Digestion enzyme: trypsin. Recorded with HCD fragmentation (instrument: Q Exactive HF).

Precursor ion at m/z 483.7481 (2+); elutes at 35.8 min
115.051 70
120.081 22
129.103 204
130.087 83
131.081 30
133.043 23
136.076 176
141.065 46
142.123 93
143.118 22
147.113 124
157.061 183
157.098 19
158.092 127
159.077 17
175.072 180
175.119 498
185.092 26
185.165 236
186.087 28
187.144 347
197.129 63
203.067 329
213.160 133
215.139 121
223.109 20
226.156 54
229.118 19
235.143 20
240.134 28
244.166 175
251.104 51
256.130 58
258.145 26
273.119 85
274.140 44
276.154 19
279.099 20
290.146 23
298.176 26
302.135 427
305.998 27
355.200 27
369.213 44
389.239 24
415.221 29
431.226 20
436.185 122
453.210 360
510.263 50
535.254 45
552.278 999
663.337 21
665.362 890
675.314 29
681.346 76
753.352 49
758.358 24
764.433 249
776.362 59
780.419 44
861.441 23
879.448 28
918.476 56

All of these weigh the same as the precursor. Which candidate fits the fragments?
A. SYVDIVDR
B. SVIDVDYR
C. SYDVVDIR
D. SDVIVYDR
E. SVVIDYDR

Result: D, SDVIVYDR.

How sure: 99%
Peak assignments:
136.076  Y immonium
158.092  y1-17
175.072  a2
175.119  y1
185.165  VI-28 internal
203.067  b2
213.160  VI internal
251.104  YD-28 internal
273.119  y2-17
274.140  a3
279.099  YD internal
290.146  y2
302.135  b3
415.221  b4
431.226  y7-18^2
436.185  y3-17
453.210  y3
535.254  y4-17
552.278  y4
665.362  y5
764.433  y6
861.441  y7-18